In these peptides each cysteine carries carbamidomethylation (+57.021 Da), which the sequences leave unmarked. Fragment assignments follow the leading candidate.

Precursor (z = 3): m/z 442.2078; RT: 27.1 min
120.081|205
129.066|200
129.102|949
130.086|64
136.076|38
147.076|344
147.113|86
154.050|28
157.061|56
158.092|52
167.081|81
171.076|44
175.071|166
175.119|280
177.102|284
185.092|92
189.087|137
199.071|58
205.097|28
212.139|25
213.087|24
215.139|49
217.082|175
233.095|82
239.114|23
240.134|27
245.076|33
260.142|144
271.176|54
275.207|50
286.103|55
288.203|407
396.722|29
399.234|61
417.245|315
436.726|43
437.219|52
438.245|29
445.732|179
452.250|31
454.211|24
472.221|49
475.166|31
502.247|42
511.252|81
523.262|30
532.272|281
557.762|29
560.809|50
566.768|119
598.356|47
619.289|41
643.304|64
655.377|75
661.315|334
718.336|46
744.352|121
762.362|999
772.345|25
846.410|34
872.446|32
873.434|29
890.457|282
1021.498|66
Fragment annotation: {"147.076": "a2", "157.061": "b2-H2O", "158.092": "y1-NH3", "175.071": "b2", "175.119": "y1", "189.087": "int(SE-CO)", "199.071": "int(SE-H2O)", "217.082": "int(SE)", "245.076": "int(ED)", "260.142": "int(MK)", "271.176": "y2-NH3", "286.103": "b3-H2O", "288.203": "y2", "399.234": "y3-H2O", "417.245": "y3", "436.726": "y7-H2O++", "437.219": "y7-NH3++", "445.732": "y7++", "475.166": "int(TEDE)", "502.247": "y8-H2O++", "511.252": "y8++", "532.272": "y4", "566.768": "y9-H2O++", "619.289": "y10++", "643.304": "y5-H2O", "661.315": "y5", "744.352": "y6-H2O", "762.362": "y6", "872.446": "y7-H2O", "873.434": "y7-NH3", "890.457": "y7", "1021.498": "y8"}
Proposed sequence: SSEMKTEDELR
How sure: confident, 99%
Formula: C52H89N15O23S
Calculated mass: 1323.5976 Da
Intensity explained: 64%
Precursor neutral mass: 1323.602 Da
Order not fixed by the main ion series: none

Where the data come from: Sample organism: Homo sapiens. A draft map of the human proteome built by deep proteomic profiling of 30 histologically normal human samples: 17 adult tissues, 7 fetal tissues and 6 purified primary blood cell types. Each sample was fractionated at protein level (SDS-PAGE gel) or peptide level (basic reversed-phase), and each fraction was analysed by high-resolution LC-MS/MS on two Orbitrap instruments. Experimental condition: clinical group: histologically normal; time: fetal; material: liver; extract: basic reversed-phase peptide fractionation; method: basic reversed-phase fractionation, LTQ Orbitrap Elite; fraction: 21. Acquired with HCD fragmentation.